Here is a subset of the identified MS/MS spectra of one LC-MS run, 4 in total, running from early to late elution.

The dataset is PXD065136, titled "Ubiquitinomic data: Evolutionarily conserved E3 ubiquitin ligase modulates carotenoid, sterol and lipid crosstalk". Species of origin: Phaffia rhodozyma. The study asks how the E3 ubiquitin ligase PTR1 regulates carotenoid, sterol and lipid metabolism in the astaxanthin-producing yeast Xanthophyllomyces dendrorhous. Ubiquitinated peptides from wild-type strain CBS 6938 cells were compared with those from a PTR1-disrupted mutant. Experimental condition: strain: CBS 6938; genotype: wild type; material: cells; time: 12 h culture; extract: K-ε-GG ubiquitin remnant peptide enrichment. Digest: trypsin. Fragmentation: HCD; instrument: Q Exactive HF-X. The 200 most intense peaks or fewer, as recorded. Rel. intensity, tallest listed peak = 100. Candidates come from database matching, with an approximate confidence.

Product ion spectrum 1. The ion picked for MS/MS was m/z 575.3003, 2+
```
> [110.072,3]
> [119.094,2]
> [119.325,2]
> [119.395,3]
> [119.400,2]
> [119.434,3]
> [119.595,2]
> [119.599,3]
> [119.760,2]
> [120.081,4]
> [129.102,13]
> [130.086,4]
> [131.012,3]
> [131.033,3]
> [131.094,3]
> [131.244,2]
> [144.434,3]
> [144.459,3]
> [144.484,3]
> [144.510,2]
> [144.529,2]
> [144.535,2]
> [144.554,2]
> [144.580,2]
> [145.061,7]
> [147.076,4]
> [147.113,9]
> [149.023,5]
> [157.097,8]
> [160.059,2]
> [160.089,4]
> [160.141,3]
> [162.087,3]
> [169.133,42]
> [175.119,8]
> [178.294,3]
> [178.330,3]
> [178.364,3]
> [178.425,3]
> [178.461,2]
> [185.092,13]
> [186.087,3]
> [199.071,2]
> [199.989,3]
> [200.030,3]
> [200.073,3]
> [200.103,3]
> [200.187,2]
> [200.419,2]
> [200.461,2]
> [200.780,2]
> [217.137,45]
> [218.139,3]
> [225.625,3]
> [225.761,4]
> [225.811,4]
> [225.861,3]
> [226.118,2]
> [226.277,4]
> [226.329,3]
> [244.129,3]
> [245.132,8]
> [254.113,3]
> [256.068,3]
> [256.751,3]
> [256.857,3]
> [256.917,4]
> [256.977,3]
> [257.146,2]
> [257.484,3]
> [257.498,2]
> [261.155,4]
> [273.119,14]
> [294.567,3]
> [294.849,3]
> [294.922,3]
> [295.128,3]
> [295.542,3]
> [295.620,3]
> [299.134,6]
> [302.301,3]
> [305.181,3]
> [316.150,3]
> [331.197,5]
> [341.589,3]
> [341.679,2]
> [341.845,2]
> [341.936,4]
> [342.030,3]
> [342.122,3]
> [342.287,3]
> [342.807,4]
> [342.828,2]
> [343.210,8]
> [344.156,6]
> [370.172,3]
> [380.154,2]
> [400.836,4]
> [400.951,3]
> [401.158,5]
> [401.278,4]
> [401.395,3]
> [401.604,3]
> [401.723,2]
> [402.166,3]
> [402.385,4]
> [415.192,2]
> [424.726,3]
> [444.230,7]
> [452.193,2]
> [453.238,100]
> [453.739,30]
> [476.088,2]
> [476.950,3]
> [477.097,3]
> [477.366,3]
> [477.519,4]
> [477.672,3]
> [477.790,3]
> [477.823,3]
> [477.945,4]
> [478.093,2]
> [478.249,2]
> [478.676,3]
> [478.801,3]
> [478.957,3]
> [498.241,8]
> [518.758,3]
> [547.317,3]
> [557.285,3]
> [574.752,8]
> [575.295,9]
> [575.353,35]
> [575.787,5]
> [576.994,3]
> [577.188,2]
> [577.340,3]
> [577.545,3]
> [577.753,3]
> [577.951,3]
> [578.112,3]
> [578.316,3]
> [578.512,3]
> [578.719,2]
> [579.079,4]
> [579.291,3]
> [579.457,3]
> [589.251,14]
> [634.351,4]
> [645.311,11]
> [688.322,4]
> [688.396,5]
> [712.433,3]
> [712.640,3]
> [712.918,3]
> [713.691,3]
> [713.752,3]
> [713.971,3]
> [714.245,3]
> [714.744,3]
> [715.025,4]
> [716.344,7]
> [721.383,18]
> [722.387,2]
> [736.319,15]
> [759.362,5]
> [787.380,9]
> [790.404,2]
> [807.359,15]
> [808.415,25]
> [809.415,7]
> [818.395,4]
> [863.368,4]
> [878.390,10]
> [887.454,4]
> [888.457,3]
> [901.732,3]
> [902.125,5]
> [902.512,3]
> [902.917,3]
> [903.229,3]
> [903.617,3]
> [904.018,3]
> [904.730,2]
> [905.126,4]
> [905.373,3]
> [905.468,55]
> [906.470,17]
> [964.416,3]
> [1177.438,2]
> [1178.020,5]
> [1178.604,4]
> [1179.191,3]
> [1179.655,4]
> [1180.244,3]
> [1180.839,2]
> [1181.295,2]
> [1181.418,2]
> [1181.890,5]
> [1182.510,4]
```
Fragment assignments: 147.113 = y1 +K | 305.181 = y3 +SA | 547.317 = y4 +K(+114.04) | 634.351 = y5 +S | 721.383 = y6 +S | 808.415 = y7 +S | 905.468 = y8 +P | 453.238 = y8^2 | 518.758 = y9^2 +M | 245.132 = b2 +LM | 129.102 = y1-18 | 130.086 = y1-17 | 790.404 = y7-18 | 887.454 = y8-18 | 444.230 = y8-18^2 | 498.241 = b5-18 | 217.137 = a2 | 688.322 = PSSSK(+114.04)S internal | 218.139 = a2+i | 453.739 = y8^2+i | 722.387 = y6+i | 809.415 = y7+i | 888.457 = y8-18+i | 906.470 = y8+i
Hits: {"LMPSSSK(+114.04)SAK": "85%", "LMPSSSKSAK(+114.04)": "10%"}
The site of the modification is ambiguous.
Modified residues: a diglycine remnant of ubiquitin on K7 | Monoisotopic mass: 1148.5860 Da | Bonds covered: 8 of 9 | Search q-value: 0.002 | Measured neutral mass: 1148.586 Da

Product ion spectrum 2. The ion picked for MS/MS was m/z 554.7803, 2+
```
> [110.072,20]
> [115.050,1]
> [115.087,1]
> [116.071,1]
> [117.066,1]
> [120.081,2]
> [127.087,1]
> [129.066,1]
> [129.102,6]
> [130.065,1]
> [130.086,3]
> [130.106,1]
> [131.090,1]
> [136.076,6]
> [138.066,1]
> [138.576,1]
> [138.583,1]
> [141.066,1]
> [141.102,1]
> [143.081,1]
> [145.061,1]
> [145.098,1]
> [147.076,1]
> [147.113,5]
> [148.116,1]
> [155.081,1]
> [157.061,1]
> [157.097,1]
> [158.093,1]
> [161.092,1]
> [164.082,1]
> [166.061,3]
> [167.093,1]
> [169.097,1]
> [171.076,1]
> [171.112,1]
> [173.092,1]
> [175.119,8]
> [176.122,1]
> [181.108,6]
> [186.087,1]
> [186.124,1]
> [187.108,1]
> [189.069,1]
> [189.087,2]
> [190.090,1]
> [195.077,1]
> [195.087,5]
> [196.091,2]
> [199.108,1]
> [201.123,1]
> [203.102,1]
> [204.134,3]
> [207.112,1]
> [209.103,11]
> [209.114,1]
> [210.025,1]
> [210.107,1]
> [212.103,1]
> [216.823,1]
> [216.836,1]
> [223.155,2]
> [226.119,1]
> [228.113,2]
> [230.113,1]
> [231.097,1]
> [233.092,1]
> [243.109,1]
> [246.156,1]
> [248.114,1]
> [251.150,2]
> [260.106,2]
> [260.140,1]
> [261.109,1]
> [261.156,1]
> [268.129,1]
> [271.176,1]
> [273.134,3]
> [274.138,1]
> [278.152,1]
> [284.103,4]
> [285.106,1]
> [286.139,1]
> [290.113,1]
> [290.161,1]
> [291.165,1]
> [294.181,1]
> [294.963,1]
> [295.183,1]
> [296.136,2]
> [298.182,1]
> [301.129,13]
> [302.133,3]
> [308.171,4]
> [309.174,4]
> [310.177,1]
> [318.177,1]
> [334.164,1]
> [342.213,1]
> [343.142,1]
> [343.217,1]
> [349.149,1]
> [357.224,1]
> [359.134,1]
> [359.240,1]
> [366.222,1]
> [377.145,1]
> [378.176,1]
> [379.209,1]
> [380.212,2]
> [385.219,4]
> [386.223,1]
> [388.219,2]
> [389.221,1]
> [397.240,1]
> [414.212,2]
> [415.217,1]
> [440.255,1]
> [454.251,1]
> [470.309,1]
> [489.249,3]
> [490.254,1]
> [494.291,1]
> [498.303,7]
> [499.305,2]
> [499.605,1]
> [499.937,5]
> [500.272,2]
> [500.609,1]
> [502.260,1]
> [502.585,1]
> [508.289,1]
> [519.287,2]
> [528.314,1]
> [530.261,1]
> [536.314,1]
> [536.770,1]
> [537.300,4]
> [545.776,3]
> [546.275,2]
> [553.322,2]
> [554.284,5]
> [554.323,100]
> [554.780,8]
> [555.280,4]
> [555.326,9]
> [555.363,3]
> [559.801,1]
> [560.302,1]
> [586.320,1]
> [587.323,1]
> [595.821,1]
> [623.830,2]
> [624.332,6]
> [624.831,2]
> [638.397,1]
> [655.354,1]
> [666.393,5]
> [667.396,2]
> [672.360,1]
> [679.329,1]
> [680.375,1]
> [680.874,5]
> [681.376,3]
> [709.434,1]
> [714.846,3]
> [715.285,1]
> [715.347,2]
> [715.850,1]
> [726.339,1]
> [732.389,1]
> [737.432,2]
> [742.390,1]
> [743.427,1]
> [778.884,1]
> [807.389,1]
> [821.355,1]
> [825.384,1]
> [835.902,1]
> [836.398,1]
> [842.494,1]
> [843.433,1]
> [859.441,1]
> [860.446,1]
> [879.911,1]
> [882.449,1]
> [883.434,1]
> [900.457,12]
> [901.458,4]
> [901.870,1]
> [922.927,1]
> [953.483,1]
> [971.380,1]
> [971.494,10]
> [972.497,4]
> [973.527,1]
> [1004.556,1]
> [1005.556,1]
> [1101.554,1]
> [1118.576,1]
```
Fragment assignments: 175.119 = y1 +R | 508.289 = y4 +GYI | 655.354 = y5 +F | 742.390 = y6 +S | 843.433 = y7 +T | 900.457 = y8 +G | 971.494 = y9 +A | 209.103 = b2 +HA | 821.355 = b8 | 158.093 = y1-17 | 271.176 = y2-17 | 882.449 = y8-18 | 883.434 = y8-17 | 953.483 = y9-18 | 248.114 = b3-18 | 181.108 = a2 | 545.776 = p-18^2 | 554.780 = p^2 | 212.103 = AGT-18 internal | 230.113 = AGT internal | 110.072 = imm(H) | 120.081 = imm(F) | 136.076 = imm(Y) | 176.122 = y1+i | 210.107 = b2+i | 546.275 = p-18^2+i | 555.280 = p^2+i | 901.458 = y8+i | 972.497 = y9+i
Hits: {"HAGTSFGYIR": "99%"}
Modified residues: none | Monoisotopic mass: 1107.5461 Da | Bonds covered: 8 of 9 | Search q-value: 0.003 | Measured neutral mass: 1107.546 Da

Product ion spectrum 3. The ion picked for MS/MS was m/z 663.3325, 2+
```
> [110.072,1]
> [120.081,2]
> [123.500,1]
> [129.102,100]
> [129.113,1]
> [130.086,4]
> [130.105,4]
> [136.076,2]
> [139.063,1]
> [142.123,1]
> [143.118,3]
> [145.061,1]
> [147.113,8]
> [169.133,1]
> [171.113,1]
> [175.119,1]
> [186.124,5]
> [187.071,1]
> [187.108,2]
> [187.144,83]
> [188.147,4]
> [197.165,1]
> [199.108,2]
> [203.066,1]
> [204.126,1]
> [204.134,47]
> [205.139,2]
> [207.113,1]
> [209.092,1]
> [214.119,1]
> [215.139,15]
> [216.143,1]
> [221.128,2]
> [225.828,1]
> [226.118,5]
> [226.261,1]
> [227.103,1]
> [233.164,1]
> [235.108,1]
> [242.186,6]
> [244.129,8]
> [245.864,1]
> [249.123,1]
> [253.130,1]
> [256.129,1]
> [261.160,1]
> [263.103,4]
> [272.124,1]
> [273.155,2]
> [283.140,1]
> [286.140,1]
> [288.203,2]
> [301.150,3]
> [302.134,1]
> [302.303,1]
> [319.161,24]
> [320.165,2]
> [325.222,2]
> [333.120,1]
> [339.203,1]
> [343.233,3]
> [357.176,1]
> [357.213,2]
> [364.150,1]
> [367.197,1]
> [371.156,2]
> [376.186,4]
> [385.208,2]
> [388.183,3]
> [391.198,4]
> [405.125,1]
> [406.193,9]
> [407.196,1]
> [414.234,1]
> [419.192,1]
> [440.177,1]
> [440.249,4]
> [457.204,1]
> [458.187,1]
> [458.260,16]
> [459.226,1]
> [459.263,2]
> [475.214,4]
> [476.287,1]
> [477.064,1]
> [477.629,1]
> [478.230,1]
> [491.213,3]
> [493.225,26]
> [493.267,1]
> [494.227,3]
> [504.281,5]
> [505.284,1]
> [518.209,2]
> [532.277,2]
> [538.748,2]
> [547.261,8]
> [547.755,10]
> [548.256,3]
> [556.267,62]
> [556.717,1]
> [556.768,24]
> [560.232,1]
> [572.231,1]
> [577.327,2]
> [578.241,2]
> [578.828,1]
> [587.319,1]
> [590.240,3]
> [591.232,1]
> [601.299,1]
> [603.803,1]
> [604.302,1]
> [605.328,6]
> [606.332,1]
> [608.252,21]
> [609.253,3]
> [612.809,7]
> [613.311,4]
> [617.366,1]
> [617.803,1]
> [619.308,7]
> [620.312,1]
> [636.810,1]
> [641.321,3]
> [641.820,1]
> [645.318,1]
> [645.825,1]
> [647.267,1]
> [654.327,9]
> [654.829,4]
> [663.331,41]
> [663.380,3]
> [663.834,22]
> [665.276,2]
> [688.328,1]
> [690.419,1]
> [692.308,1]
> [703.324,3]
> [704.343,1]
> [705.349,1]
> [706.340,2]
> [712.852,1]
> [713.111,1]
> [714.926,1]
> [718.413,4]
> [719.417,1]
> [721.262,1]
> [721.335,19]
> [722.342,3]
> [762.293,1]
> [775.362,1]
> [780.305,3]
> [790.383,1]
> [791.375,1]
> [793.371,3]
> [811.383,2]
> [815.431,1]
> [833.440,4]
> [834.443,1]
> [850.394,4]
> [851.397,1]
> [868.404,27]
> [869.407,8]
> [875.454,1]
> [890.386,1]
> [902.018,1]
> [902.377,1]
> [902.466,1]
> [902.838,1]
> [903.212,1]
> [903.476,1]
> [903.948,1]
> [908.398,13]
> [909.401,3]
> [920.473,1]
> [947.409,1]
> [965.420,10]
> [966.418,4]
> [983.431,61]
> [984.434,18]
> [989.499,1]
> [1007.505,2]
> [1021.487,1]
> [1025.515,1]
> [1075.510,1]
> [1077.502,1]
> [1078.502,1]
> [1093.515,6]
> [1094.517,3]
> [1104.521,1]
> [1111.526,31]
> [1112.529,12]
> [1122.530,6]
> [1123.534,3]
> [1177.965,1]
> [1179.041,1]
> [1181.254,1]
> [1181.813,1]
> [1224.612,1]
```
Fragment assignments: 147.113 = y1 +K | 204.134 = y2 +G | 319.161 = y3 +N(+0.98) | 406.193 = y4 +S | 493.225 = y5 +S | 608.252 = y6 +D | 721.335 = y7 +L | 868.404 = y8 +F | 983.431 = y9 +D | 1111.526 = y10 +K | 556.267 = y10^2 | 1224.612 = y11 +L | 612.809 = y11^2 | 215.139 = b2 +TL | 343.233 = b3 +K | 458.260 = b4 +D | 605.328 = b5 +F | 718.413 = b6 +L | 833.440 = b7 +D | 920.473 = b8 +S | 1007.505 = b9 +S | 1122.530 = b10 +N(+0.98) | 129.102 = y1-18 | 130.086 = y1-17 | 186.124 = y2-18 | 187.108 = y2-17 | 301.150 = y3-18 | 302.134 = y3-17 | 388.183 = y4-18 | 475.214 = y5-18 | 590.240 = y6-18 | 703.324 = y7-18 | 850.394 = y8-18 | 965.420 = y9-18 | 1093.515 = y10-18 | 547.261 = y10-18^2 | 547.755 = y10-17^2 | 603.803 = y11-18^2 | 325.222 = b3-18 | 440.249 = b4-18 | 587.319 = b5-18 | 815.431 = b7-18 | 902.466 = b8-18 | 989.499 = b9-18 | 1104.521 = b10-18 | 187.144 = a2 | 690.419 = a6 | 654.327 = p-18^2 | 663.331 = p^2 | 203.066 = DS internal | 233.164 = FL-28 internal | 235.108 = DF-28 internal | 242.186 = LK internal | 244.129 = KD internal | 261.160 = FL internal | 263.103 = DF internal | 357.213 = LKD internal | 376.186 = DFL internal | 391.198 = KDF internal | 405.125 = DSSN(+0.98) internal | 491.213 = DFLD internal | 504.281 = LKDF internal | 120.081 = imm(F) | 130.105 = y1-18+i | 188.147 = a2+i | 205.139 = y2+i | 216.143 = b2+i | 320.165 = y3+i | 407.196 = y4+i | 459.263 = b4+i | 494.227 = y5+i | 505.284 = LKDF internal+i | 548.256 = y10-17^2+i | 556.768 = y10^2+i | 604.302 = y11-18^2+i | 606.332 = b5+i | 609.253 = y6+i | 613.311 = y11^2+i | 654.829 = p-18^2+i | 663.834 = p^2+i | 719.417 = b6+i | 722.342 = y7+i | 834.443 = b7+i | 851.397 = y8-18+i | 869.407 = y8+i | 903.476 = b8-18+i | 966.418 = y9-18+i | 984.434 = y9+i | 1094.517 = y10-18+i | 1112.529 = y10+i | 1123.534 = b10+i
Hits: {"TLKDFLDSSN(+0.98)GK": "99%"}
Modified residues: deamidation on N10 | Monoisotopic mass: 1324.6511 Da | Bonds covered: 11 of 11 | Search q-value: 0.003 | Measured neutral mass: 1324.650 Da

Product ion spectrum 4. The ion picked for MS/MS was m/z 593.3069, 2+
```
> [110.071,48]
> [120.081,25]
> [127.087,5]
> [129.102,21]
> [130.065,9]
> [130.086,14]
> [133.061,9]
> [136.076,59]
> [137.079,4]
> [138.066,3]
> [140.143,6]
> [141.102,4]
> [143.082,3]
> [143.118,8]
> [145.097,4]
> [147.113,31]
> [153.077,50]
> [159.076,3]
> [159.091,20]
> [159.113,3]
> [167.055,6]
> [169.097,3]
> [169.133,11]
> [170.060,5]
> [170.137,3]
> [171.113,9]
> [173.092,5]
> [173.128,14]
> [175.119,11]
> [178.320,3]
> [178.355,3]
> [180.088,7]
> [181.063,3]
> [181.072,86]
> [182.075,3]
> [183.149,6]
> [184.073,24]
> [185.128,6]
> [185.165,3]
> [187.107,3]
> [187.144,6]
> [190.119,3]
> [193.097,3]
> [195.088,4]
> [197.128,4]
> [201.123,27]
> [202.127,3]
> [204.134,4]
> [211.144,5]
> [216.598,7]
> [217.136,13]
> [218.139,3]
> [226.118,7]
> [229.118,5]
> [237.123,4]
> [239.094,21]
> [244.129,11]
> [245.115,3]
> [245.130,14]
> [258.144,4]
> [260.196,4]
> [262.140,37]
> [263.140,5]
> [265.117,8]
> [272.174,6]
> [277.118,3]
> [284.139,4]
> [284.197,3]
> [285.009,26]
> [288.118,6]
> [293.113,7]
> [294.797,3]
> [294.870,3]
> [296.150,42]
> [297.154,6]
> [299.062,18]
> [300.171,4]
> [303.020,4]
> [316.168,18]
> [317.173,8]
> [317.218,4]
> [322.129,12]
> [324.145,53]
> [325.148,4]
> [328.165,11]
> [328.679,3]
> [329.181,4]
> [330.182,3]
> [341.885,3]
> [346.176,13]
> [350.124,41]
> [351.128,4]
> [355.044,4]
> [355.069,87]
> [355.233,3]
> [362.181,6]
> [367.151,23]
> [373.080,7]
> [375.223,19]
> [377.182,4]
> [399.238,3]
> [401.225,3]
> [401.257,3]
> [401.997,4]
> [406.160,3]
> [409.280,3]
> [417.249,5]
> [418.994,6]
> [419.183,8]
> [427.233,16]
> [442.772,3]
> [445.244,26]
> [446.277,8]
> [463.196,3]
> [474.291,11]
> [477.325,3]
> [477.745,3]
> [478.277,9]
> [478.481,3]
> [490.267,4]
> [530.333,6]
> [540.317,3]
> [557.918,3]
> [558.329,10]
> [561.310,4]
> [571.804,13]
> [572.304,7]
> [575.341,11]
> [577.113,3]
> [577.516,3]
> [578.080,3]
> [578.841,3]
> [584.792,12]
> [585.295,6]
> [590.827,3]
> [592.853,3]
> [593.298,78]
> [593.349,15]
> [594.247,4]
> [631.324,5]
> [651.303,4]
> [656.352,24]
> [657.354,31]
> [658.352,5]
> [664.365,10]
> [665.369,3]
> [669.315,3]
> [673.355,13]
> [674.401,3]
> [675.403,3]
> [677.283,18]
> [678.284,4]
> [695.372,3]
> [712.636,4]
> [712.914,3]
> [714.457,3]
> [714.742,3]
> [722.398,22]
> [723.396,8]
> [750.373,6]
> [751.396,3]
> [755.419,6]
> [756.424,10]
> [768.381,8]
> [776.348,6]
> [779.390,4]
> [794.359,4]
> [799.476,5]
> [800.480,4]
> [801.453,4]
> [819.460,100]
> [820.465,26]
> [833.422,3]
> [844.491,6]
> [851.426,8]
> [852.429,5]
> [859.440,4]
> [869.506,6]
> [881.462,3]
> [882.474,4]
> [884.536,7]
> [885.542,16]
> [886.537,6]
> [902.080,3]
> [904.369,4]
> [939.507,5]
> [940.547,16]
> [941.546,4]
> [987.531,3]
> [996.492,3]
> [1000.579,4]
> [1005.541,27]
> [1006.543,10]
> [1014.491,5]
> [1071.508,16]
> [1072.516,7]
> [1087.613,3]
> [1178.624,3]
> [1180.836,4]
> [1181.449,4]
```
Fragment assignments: 147.113 = y1 +K | 260.196 = y2 +I | 446.277 = y3 +W | 851.426 = y6 +EFE | 1014.491 = y7 +Y | 1071.508 = y8 +G | 171.113 = b2 +LG | 129.102 = y1-18 | 130.086 = y1-17 | 833.422 = y6-18 | 996.492 = y7-18 | 316.168 = b3-18 | 143.118 = a2 | 120.081 = imm(F) | 136.076 = imm(Y) | 159.091 = imm(W) | 137.079 = imm(Y)+i | 317.173 = b3-18+i | 852.429 = y6+i | 1072.516 = y8+i
Hits: {"LGYEFEWIK as its M+1 isotope": "85%"}
Modified residues: none | Monoisotopic mass: 1183.5914 Da | Bonds covered: 6 of 8 | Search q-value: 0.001 | Measured neutral mass: 1184.599 Da (M+1 peak)